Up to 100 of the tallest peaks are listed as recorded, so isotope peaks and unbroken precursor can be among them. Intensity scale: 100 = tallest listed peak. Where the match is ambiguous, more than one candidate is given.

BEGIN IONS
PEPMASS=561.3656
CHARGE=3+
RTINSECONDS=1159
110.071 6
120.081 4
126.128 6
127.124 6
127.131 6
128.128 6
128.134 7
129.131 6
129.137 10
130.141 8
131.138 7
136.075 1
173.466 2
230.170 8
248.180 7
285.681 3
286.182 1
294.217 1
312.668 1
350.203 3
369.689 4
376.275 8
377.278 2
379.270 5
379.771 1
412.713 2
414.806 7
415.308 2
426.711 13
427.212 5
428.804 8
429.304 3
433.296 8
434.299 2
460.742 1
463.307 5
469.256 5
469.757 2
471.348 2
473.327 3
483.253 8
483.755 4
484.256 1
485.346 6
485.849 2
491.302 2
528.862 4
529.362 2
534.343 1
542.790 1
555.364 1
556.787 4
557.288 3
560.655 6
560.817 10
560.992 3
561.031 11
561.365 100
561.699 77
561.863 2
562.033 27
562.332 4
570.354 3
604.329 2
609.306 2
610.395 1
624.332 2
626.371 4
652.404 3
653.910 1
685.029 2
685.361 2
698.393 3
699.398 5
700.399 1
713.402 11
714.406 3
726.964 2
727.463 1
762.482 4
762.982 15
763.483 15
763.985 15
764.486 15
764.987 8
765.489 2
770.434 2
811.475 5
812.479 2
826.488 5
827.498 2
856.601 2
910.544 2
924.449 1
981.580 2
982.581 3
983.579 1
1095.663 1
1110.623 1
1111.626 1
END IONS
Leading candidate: [TMT6plex]-K[TMT6plex]LGVISYSK[TMT6plex]
ID confidence: 99%
Modifications: a TMT 6/10/11-plex tag on the N-terminus, a TMT 6/10/11-plex tag on K1 and a TMT 6/10/11-plex tag on K9
Chemical formula: C70[13C]12H139N14[15N]3O19
Intensity explained: 58%
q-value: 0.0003
From protein: Importin N-terminal domain-containing protein (CTHT_0061850, G0SFF4)
Protein positions: 834-842
Measured neutral mass: 1681.075 Da
Order taken from the database: none
Fragment matches:
y1: 376.275
y2: 463.307
y3: 626.371
y4: 713.402
y5: 826.488
y7: 982.581
y8: 1095.663
b1²⁺: 294.217
b3²⁺: 379.270
b4: 856.601
b4²⁺: 428.804
b5²⁺: 485.346
b6²⁺: 528.862
b7²⁺: 610.395
b8²⁺: 653.910
prec-H2O³⁺: 555.364
prec³⁺: 561.365
imm. Y: 136.075
cleaved tag: 230.170
tag reporter: 126.128
tag reporter: 127.124
tag reporter: 127.131
tag reporter: 128.128
tag reporter: 128.134
tag reporter: 129.131
tag reporter: 129.137
tag reporter: 130.141
tag reporter: 131.138
y1 13C: 377.278
b3²⁺ 13C: 379.771
b4²⁺ 13C: 429.304
b5²⁺ 13C: 485.849
b6²⁺ 13C: 529.362
prec³⁺ 13C: 561.699
prec³⁺ 13C2: 562.033
y4 13C: 714.406
y5 13C: 827.498
y7 13C: 983.579

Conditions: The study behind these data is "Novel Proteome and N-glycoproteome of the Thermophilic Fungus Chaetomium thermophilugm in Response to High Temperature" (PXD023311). The sample comes from Thermochaetoides thermophila. The sample: strain: CGMCC 3.17990; material: mycelium; medium: CCM medium; time: 3 days growth; temperature: 30, 50 and 55 °C mixed in one TMT set; fraction: 18. Digested with trypsin. Acquired on Q Exactive Plus with HCD.